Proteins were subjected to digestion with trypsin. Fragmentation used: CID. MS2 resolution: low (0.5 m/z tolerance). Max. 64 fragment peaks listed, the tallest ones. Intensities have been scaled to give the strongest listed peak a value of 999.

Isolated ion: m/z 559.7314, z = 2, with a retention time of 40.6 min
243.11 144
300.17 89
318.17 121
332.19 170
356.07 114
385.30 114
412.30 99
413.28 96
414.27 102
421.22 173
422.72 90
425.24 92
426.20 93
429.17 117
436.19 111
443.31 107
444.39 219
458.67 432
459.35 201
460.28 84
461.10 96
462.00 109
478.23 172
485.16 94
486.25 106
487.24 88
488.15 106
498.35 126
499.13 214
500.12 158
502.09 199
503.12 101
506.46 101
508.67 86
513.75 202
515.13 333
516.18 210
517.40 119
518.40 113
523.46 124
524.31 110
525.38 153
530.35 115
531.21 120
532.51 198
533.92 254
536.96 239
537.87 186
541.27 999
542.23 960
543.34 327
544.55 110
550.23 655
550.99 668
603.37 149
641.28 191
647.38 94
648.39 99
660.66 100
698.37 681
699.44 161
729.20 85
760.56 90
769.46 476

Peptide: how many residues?
It contains 10 residues.

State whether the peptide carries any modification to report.
Yes, the following: oxidation on M7.

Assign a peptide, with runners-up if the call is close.
DSFAGGM[Oxidation]FDR, probability 99%

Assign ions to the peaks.
641.28 = y5; 698.37 = y6; 769.46 = y7; 458.67 = y8^2; 421.22 = b4; 478.23 = b5; 332.19 = b3-18; 550.99 = precursor-18^2; 699.44 = y6 M+1

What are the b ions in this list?
b4 and b5.

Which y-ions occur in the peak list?
y5, y6, y7 and y8.

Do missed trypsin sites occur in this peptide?
There are none.